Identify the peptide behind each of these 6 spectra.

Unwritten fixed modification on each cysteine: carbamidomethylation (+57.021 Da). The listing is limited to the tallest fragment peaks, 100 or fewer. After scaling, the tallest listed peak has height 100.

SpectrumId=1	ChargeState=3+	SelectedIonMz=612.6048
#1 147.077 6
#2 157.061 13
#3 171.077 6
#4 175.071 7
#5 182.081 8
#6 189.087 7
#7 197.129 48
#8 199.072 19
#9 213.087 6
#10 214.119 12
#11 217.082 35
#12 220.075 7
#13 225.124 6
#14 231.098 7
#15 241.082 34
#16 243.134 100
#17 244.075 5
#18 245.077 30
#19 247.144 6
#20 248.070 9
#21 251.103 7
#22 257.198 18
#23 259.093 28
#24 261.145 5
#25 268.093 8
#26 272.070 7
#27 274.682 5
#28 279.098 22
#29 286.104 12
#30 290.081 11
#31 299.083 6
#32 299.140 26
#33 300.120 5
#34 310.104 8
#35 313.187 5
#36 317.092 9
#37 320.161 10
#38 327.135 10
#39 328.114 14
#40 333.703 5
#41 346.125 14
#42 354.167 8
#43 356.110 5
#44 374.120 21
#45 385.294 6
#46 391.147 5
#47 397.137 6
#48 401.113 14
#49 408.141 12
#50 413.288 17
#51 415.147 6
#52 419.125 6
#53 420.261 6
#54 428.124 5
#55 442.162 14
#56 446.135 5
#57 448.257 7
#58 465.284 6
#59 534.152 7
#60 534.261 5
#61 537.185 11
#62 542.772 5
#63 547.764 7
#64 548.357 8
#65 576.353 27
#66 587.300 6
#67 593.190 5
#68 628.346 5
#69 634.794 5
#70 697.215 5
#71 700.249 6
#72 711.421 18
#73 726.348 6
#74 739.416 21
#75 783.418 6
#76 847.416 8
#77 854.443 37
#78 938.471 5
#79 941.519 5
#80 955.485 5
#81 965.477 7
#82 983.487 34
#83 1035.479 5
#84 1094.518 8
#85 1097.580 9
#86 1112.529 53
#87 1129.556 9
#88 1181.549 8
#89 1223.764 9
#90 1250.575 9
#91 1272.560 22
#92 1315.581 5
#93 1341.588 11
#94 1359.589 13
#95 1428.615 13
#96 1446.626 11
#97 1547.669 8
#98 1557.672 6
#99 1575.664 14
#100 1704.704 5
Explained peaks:
  243.134 y2-H2O
  1112.529 b9
  854.443 b7
  983.487 b8
  576.353 b5
  1272.560 b10
  739.416 b6
  374.120 int DEE
  711.421 a6
  257.198 b2
  413.288 b4
  328.114 int SEE-H2O
  1575.664 b13
  442.162 int YYD
  401.113 int EEC-H2O
  346.125 int SEE
  1359.589 b11
  1428.615 b12-H2O
  408.141 int YDE
  1446.626 b12
  537.185 int YDEE
  1341.588 b11-H2O
  320.161 int GVY
  1094.518 b9-H2O
  548.357 a5
  1547.669 a13
  965.477 b8-H2O
  448.257 int KGVY
  547.764 b9-H2O(2+)
  534.152 int DEEC
  385.294 a4
  419.125 int EEC
  261.145 y2
  356.110 int DEE-H2O
  1704.704 b14
  955.485 a8
Proposed peptides:
1) KKGVYYDEECSSEEL (prob. 0.99)

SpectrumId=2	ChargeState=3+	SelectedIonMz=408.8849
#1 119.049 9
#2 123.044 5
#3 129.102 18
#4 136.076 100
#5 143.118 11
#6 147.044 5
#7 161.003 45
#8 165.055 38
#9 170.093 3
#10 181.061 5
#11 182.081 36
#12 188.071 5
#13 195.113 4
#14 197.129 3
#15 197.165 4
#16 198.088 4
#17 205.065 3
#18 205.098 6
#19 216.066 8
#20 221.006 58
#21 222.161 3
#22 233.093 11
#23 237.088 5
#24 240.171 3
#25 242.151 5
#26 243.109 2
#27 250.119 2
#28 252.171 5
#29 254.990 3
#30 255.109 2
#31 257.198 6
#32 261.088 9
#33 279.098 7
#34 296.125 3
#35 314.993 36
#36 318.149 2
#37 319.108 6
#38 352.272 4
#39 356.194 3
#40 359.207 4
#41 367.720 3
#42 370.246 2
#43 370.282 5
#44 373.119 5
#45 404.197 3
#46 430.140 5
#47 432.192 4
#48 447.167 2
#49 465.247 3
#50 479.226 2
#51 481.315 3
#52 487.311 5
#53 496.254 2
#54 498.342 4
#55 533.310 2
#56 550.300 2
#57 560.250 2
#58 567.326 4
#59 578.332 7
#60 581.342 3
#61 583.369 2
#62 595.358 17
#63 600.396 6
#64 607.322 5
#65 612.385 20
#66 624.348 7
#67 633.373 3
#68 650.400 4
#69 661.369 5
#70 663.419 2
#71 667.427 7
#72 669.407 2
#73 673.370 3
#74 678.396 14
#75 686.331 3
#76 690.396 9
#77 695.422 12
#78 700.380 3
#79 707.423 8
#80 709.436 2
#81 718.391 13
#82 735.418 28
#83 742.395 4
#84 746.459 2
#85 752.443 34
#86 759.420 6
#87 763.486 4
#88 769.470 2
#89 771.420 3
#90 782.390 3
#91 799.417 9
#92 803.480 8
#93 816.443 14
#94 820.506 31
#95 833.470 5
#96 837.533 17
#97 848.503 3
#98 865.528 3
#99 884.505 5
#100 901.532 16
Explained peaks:
  136.076 Imm-Y
  182.081 y1
  752.443 b7-CH4SO
  612.385 b5
  129.102 b2(2+)
  595.358 b5-NH3
  816.443 b7
  695.422 b6-CH4SO
  799.417 b7-NH3
  279.098 y2-NH3
  257.198 b2
  759.420 b6
  319.108 int NM[Oxidation]G
  370.282 b3
  498.342 b4
  742.395 b6-NH3
  352.272 b3-H2O
  432.192 int NM[Oxidation]GI
  865.528 b8-CH4SO
  356.194 int LQN
  481.315 b4-NH3
  296.125 y2
  240.171 b2-NH3
  318.149 int M[Oxidation]GI
  370.246 int KLQ
  447.167 int QNM[Oxidation]G
Proposed peptides:
1) KKLQNM[Oxidation]GINY (prob. 0.99)

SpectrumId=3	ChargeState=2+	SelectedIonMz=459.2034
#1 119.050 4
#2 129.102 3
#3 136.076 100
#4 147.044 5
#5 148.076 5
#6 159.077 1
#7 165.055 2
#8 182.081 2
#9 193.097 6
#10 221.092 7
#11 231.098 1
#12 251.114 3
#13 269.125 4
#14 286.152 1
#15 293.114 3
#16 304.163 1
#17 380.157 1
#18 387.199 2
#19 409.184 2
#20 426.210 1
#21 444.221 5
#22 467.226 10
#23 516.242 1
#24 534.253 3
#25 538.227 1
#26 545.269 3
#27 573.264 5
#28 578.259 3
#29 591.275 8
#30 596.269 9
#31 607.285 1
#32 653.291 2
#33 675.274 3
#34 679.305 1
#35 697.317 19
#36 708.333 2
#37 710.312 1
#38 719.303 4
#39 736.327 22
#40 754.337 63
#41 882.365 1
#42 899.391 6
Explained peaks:
  136.076 Imm-Y
  754.337 y6
  736.327 b6
  697.317 y5
  467.226 y3
  596.269 y4
  221.092 b2
  193.097 a2
  444.221 int GTER
  719.303 b6-NH3
  578.259 y4-H2O
  293.114 y2-H2O
  182.081 y1
  387.199 int TER
  708.333 a6
  286.152 int ER
  516.242 int TERE
  231.098 int TE
  679.305 y5-H2O
  607.285 b5
  159.077 int GT
Proposed peptides:
1) YGTEREY (prob. 0.99)

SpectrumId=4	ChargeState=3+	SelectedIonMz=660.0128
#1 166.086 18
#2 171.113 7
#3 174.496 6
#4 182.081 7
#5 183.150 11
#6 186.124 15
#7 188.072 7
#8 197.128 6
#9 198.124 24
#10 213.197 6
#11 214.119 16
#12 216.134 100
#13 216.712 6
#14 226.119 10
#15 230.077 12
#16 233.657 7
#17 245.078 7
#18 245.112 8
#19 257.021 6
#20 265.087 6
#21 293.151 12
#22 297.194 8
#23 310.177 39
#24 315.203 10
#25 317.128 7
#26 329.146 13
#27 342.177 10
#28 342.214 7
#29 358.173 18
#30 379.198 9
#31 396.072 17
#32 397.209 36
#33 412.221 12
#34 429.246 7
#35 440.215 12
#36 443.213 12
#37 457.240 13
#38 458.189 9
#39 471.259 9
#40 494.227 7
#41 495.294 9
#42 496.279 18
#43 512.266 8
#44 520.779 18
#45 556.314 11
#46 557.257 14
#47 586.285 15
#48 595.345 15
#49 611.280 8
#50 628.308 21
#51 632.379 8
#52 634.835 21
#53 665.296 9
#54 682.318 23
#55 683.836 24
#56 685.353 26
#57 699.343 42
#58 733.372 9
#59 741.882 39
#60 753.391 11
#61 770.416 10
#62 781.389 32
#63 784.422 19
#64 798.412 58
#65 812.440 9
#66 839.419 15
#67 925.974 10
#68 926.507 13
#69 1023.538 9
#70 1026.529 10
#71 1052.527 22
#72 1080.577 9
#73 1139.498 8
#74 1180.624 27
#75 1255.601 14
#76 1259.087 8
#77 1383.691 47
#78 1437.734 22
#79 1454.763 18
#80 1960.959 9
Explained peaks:
  216.134 int SK
  798.412 b8
  1383.691 b13
  699.343 b7
  310.177 y2
  741.882 b14(2+)
  397.209 y3
  781.389 b8-NH3
  1180.624 y10
  198.124 int SK-H2O
  683.836 b13-NH3(2+)
  682.318 b7-NH3
  1052.527 y9
  628.308 b6
  634.835 b12(2+)
  520.779 b10(2+)
  358.173 b3
  496.279 y4
  214.119 int NV
  186.124 int NV-CO
  595.345 y5
  839.419 y7
  457.240 b4
  329.146 int NDV
  926.507 b9
  443.213 int VEDV
  440.215 b4-NH3
  293.151 y2-NH3
  230.077 int ND
  226.119 b2-NH3
  315.203 int VSK
  342.177 int VGNA
  770.416 a8
  458.189 int NVED
  379.198 y3-H2O
  733.372 b14-NH3(2+)
  471.259 int KNVE
  512.266 b10-NH3(2+)
  611.280 b6-NH3
  297.194 int VSK-H2O
  429.246 a4
  342.214 int VKN
  171.113 int AV
  182.081 y1
  245.078 int ED
Proposed peptides:
1) KNDVGNAVKNVEDVVSKY (prob. 0.99)

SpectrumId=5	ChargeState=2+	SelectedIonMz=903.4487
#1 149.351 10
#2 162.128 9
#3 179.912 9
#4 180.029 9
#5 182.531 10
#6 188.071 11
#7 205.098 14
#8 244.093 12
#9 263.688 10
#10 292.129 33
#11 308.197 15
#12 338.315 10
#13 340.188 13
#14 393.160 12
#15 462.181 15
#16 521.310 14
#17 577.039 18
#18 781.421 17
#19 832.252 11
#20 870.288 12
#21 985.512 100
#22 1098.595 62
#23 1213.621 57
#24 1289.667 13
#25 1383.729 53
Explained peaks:
  985.512 y8
  1098.595 y9
  1213.621 y10
  1383.729 y12
  292.129 b3
  462.181 b5-H2O
  205.098 y1
  340.188 int LPE
  393.160 int GFMG
Proposed peptides:
1) SGFMGIDLPERVGELW (prob. 0.90)

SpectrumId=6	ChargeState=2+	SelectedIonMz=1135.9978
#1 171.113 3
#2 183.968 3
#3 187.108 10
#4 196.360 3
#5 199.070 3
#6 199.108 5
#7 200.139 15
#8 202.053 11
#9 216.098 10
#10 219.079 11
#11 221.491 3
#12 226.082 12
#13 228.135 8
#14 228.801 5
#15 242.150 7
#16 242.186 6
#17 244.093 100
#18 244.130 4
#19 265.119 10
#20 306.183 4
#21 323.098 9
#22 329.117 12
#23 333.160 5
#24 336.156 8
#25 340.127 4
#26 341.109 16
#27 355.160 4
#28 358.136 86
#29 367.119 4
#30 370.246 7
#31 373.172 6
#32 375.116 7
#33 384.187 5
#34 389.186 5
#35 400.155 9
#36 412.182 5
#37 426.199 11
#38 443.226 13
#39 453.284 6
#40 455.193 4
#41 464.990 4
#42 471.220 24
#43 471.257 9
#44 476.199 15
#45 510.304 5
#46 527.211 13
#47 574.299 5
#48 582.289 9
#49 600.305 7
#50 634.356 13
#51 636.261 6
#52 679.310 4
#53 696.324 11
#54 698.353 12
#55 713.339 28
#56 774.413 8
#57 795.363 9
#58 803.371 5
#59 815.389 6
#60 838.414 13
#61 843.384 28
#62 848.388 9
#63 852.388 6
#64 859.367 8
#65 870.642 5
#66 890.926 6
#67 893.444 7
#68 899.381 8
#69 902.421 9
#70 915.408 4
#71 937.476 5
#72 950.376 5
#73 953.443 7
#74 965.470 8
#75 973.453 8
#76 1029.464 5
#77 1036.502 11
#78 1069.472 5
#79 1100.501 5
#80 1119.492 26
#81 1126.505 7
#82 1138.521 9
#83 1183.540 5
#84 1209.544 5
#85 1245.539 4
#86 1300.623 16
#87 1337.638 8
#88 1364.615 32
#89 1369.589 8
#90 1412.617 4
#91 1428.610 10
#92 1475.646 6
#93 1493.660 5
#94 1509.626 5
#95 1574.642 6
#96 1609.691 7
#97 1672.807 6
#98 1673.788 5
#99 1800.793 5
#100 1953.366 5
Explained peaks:
  244.093 b2
  358.136 b3
  1364.615 y13-CH4SO
  843.384 b7
  471.220 b4
  341.109 b3-NH3
  443.226 a4
  527.211 int PEGQD
  634.356 y6-CH4SO
  838.414 y8-CH4SO
  698.353 y6
  226.082 b2-H2O
  329.117 y2
  696.324 b6-H2O
  265.119 y2-CH4SO
  1428.610 y13
  216.098 a2
  582.289 b5-NH3
  1138.521 y11-CH4SO
  471.257 int NIKD
  400.155 y3
  902.421 y8
  1369.589 b12
  336.156 y3-CH4SO
  953.443 y9-CH4SO
  1126.505 b10
  242.150 int GIA
  370.246 int KGIA
  815.389 a7
  373.172 int KDE
  333.160 int GM[Oxidation]K
  389.186 int GIAM[Oxidation]
  412.182 int PEGQ
  1069.472 b9
  1493.660 y14-CH4SO
  1800.793 y16
  340.127 b3-H2O
  355.160 int KDE-H2O
Proposed peptides:
1) NENIKDEPEGQDGM[Oxidation]KGIAM[Oxidation]Y (prob. 0.99)

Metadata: Species sampled: Caenorhabditis elegans. Enzyme used for proteolysis: chymotrypsin.